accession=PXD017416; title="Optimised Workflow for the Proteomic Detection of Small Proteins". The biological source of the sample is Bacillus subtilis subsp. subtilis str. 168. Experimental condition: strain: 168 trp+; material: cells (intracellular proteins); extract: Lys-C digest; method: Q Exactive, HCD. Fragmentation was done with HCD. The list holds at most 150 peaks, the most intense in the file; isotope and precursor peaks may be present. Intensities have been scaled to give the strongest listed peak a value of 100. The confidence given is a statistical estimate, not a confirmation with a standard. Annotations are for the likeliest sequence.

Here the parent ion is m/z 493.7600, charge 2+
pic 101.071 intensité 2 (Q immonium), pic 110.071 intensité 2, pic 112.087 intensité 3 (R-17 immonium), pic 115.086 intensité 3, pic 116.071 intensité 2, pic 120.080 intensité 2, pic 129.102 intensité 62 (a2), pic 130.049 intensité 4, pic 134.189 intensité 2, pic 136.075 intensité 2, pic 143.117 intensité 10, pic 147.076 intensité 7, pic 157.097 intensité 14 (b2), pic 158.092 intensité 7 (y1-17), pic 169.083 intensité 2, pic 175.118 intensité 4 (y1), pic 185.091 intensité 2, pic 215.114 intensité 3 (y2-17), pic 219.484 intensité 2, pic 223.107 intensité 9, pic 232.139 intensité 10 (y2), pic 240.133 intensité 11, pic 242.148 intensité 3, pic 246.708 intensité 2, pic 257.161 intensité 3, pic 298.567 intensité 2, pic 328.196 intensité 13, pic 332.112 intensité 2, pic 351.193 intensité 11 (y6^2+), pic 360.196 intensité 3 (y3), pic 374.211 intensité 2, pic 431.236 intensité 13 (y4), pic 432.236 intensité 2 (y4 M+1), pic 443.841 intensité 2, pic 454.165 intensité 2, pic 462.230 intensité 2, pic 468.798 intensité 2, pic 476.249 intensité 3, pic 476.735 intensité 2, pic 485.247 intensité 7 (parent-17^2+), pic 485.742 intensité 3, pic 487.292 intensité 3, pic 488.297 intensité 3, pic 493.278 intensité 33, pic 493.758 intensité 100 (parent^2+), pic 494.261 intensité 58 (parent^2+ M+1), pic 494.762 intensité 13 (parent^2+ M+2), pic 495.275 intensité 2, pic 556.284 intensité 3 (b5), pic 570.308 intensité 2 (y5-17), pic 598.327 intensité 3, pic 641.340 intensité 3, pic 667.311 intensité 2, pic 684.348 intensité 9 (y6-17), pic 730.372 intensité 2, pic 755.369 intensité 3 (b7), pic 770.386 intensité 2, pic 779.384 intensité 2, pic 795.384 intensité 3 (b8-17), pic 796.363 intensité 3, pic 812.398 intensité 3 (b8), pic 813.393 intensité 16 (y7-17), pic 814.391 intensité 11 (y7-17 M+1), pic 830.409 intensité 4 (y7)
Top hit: GVENRAQGR
Confidence in the match: confident
Theoretical neutral mass: 985.5053 Da
Share of listed intensity explained: 70%
Cleavages seen: 6 of 8
Protein: Small ribosomal subunit protein uS12 (rpsL, P21472)
Residues: 119-127
Species: Bacillus subtilis
Measured neutral mass: 985.505 Da
Termini: one end was not made by the enzyme
Residues the ladder does not order: G1-V2, N4-R5